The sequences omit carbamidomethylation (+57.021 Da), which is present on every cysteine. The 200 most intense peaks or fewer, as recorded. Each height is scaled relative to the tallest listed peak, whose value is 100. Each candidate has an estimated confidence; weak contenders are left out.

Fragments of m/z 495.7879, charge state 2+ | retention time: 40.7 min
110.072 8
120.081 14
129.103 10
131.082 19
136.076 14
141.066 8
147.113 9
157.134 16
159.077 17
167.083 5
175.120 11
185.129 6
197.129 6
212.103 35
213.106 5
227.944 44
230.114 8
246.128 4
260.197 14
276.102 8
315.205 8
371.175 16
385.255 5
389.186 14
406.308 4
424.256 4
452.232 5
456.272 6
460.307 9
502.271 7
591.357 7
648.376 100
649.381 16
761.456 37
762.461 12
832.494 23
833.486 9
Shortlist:
  ASAIGMSLIK [99%]
Formula: C43H79N11O13S
Matched intensity: 69%
Bonds covered: 7 of 9
Measured neutral mass: 989.561 Da
Order not shown by the fragments: A1-S2, S7-L8
Assigned peaks:
129.103  y1-H2O
131.082  a2
141.066  b2-H2O
147.113  y1
157.134  internal-AI-CO
159.077  b2
185.129  internal-AI
212.103  b3-H2O
213.106  b3-H2O isotope
230.114  b3
260.197  y2
276.102  internal-GMS
389.186  internal-IGMS
460.307  y4
591.357  y5
648.376  y6
649.381  y6 isotope
761.456  y7
762.461  y7 isotope
832.494  y8

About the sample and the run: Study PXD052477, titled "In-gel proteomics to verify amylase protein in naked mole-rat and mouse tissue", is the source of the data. The study covers Mus musculus and Heterocephalus glaber. Sample conditions: extract: in-gel tryptic digest. Protein cleavage by trypsin. Spectra were acquired by HCD fragmentation; the instrument was Orbitrap Exploris 480.